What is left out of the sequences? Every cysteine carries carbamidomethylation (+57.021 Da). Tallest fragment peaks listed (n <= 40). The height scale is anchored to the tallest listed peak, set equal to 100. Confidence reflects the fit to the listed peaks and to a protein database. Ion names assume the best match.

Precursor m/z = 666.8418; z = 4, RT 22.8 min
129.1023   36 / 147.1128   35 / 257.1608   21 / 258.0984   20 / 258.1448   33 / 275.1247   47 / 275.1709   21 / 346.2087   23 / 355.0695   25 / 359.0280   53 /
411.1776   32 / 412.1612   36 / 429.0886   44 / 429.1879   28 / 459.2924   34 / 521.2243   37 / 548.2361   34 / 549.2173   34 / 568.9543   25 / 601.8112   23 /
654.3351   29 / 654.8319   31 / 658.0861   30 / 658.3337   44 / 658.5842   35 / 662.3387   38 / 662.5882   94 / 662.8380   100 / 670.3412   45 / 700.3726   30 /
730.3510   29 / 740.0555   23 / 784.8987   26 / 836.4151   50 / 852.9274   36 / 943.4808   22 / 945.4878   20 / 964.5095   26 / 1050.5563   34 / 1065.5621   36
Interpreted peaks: 147.1128 [y(1) +K], 275.1709 [y(2) +Q], 346.2087 [y(3) +A], 459.2924 [y(4) +I], 836.4151 [y(7) +FDD], 964.5095 [y(8) +K], 1065.5621 [y(9) +T], 601.8112 [y(10)(2+) +H], 670.3412 [y(11)(2+) +H], 852.9274 [y(14)(2+) +HLD], 568.9543 [y(14)(3+)], 700.3726 [y(18)(3+)], 429.1879 [b(3) +QYH], 129.1023 [y(1)-H2O], 257.1608 [y(2)-H2O], 258.1448 [y(2)-NH3], 411.1776 [b(3)-H2O], 412.1612 [b(3)-NH3], 548.2361 [b(4)-H2O], 549.2173 [b(4)-NH3], 943.4808 [b(8)-NH3], 654.3351 [b(11)-H2O(2+)], 654.8319 [b(11)-NH3(2+)], 662.3387 [prec-H2O(4+)], 662.5882 [prec-NH3(4+)], 275.1247 [int. HH], 662.8380 [prec-NH3(4+) 13C]
ID: QYHHPLAIHLDHHTKFDDIAQK
Confidence in the match: 99%
Modified residues: none
Formula: C121H178N36O33
Precursor mass error: +0.9 ppm
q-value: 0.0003
Protein: D-tagatose-1,6-bisphosphate aldolase subunit GatY (gatY, P0C8J6)
Taxon: Escherichia coli
Residues whose order the peaks leave open: Q1-H3, P5-I8, H9-D11, F16-D18

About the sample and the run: Sample species: Escherichia coli. Sample details: material: Fanconi anaemia monoubiquitin ligase complex; extract: SCX fractionation; fraction: SCX 25 to 28. Digestion: trypsin. Data were collected on Q Exactive.